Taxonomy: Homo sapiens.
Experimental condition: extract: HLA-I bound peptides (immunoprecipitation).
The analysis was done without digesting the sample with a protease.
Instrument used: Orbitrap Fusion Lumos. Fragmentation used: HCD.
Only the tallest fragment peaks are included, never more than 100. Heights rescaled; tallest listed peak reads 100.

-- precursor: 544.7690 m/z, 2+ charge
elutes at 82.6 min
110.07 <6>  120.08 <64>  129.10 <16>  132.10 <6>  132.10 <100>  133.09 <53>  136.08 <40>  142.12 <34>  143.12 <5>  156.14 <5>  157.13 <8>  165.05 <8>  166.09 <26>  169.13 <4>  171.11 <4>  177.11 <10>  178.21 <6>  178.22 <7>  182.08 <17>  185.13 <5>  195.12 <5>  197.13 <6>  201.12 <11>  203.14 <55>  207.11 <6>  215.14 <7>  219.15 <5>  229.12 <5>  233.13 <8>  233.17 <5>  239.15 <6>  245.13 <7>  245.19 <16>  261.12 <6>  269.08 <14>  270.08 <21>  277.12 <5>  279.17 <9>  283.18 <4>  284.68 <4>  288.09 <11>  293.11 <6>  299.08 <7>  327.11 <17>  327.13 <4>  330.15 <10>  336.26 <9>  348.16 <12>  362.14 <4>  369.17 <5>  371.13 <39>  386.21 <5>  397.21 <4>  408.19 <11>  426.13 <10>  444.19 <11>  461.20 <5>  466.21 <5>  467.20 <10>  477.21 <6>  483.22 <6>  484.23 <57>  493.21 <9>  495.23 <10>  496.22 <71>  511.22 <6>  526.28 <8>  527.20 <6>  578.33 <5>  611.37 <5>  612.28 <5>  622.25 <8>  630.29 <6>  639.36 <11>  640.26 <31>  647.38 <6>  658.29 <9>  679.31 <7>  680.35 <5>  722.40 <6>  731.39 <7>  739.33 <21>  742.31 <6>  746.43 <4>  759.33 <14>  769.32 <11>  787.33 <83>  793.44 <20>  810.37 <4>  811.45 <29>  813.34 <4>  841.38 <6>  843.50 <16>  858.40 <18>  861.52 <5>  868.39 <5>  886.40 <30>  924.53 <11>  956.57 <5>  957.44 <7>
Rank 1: FPYSYEVAL
Confidence: 99%
Not ruled out: -
Calculated monoisotopic mass: 1087.5226 Da; Mass error: +0.8 ppm; Backbone bonds with an ion: 7 of 8; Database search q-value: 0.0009; Protein: Fibronectin type III domain-containing protein 3B (FNDC3B, Q53EP0); Location: 312-320; Species: Homo sapiens; Observed mass: 1087.523 Da
Fragment assignments: 132.10 -> y1; 787.33 -> b6; 120.08 -> Imm-F; 203.14 -> y2; 136.08 -> Imm-Y; 640.26 -> int. PYSYE; 886.40 -> b7; 739.33 -> int. PYSYEV; 858.40 -> a7; 759.33 -> a6; 348.16 -> int. PYS; 769.32 -> b6-H2O; 408.19 -> b3; 330.15 -> int. PYS-H2O; 495.23 -> b4; 658.29 -> b5; 245.13 -> b2; 957.44 -> b8; 511.22 -> int. PYSY; 630.29 -> a5; 477.21 -> b4-H2O; 185.13 -> y2-H2O; 868.39 -> b7-H2O